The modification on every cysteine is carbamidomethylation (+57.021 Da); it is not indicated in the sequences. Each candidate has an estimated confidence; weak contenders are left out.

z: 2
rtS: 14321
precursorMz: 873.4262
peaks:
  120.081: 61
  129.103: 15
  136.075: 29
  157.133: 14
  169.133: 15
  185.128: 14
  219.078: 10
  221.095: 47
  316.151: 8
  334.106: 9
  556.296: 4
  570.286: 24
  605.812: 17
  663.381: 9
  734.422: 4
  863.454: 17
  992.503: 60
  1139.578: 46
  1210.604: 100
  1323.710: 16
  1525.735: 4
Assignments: y2+ 221.10; b2+ 185.13; b6+ 663.38; b7+ 734.42; b8+ 863.45; b9+ 992.50; b10+ 1139.58; b10++ 570.29; b11+ 1210.60; b11++ 605.81; b12+ 1323.71; b14+ 1525.74; a2+ 157.13; int(ISD) 316.15; int(SDM) 334.11; immonium F 120.08
Interpretation: ALIDHLAEEFAISDMA [near certain]
Mods: none
Molecular formula: C77H120N18O26S
Explained intensity: 86%
Cleavages seen: 9 of 15
Organism: Pseudomonas putida
Order not fixed by the main ion series: A1-L2, I3-L6, S13-D14, M15-A16

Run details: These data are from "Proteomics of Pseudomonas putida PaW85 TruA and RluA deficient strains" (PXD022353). In terms of species, the sample is from Pseudomonas putida KT2440. Recorded for this sample: strain: PaW85 (KT2440 isogenic); material: whole cells; genotype: rluA deletion; medium: M9 glucose + casamino acids; time: mid-log phase. Proteins were subjected to digestion with trypsin. Analysis was carried out on LTQ Orbitrap XL.